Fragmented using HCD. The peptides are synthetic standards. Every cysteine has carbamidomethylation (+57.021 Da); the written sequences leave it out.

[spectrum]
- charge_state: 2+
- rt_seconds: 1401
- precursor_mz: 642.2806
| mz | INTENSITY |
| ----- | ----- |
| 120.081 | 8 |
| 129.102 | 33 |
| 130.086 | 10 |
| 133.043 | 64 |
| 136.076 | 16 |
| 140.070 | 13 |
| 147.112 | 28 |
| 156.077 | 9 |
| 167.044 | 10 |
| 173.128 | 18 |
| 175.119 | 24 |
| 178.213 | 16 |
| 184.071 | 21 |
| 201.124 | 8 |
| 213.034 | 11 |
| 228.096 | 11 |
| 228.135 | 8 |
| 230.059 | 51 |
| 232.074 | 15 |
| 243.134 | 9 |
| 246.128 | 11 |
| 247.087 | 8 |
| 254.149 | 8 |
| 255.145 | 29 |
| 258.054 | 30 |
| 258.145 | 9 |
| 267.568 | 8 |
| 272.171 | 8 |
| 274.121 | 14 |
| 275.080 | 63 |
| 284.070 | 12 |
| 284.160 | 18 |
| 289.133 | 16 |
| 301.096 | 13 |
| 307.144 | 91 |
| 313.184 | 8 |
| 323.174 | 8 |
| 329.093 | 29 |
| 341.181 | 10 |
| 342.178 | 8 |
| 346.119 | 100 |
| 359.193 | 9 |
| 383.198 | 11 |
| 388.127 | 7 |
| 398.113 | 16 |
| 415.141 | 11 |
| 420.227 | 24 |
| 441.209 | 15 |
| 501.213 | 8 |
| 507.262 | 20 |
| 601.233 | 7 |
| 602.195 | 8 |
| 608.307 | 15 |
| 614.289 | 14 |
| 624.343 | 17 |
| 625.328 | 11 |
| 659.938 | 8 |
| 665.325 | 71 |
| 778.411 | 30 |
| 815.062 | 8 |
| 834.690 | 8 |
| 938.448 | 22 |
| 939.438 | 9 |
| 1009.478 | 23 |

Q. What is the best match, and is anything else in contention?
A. CNACIGTSICK 99%

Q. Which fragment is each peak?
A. 129.102 y1-H2O, 130.086 y1-NH3, 133.043 a1, 147.112 y1, 173.128 internal-SI-CO, 201.124 internal-SI, 232.074 internal-AC, 246.128 internal-CI-CO, 247.087 a2, 258.054 b2-NH3, 274.121 internal-CI, 275.080 b2, 289.133 y2-H2O, 307.144 y2, 329.093 b3-NH3, 346.119 b3, 359.193 internal-IGTS, 420.227 y3, 507.262 y4, 608.307 y5, 665.325 y6, 778.411 y7, 938.448 y8, 1009.478 y9

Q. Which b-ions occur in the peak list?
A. b2 and b3.

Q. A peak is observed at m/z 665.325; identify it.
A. m/z 665.325: y6, the last 6 residues (GTSICK), charge 1+.

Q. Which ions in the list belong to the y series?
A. y1, y2, y3, y4, y5, y6, y7, y8 and y9.